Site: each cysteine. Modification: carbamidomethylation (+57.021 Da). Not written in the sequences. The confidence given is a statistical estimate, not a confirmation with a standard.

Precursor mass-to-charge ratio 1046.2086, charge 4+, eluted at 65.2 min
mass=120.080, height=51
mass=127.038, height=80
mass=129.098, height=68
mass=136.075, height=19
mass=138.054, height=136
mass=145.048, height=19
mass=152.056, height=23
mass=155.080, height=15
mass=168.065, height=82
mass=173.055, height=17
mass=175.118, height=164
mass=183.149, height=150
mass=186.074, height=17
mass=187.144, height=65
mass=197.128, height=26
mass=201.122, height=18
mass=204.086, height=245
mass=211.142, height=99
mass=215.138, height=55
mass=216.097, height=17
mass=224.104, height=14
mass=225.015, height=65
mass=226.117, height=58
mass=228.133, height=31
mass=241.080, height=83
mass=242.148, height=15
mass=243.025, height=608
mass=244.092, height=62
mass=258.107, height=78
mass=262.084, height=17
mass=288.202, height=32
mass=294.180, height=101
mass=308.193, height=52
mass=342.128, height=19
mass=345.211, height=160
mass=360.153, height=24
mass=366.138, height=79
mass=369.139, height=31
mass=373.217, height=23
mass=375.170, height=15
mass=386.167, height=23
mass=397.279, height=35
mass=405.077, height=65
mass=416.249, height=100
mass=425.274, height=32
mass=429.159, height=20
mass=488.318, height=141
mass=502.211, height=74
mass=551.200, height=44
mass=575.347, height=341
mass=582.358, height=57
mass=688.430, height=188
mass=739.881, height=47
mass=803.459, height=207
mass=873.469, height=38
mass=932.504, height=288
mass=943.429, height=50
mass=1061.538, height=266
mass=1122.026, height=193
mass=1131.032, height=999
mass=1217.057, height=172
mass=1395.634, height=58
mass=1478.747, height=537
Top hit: LTPLPEDNS[+79.9663]MNVDQDGDPSDRMEVQEQEEDISSLIR, probability 0.85 / anything else, probability 0.15
PTMs: phosphorylation on S9
Mass error: -0.9 ppm
Intensity explained: 56%
Bond coverage: 12 of 35
Species: Homo sapiens
Peak identities:
mz,ion
175.118,y1
288.202,y2
488.318,y4
575.347,y5
688.430,y6
803.459,y7
932.504,y8
1061.538,y9
1131.032,y19++
1217.057,y21++
215.138,b2
425.274,b4
1122.026,y19-H2O++
197.128,b2-H2O
294.180,b3-H2O
187.144,a2
397.279,a4
173.055,internal DG
183.149,internal PL-CO
201.122,internal IS
211.142,internal PL
216.097,internal DQ-CO
228.133,internal VQ
244.092,internal DQ
258.107,internal QE
308.193,internal PLP
342.128,internal PED
386.167,internal QEQ

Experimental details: Sample: Homo sapiens. Sample details: material: cancer cell line. Digested with trypsin. The spectra were recorded on Q Exactive Plus.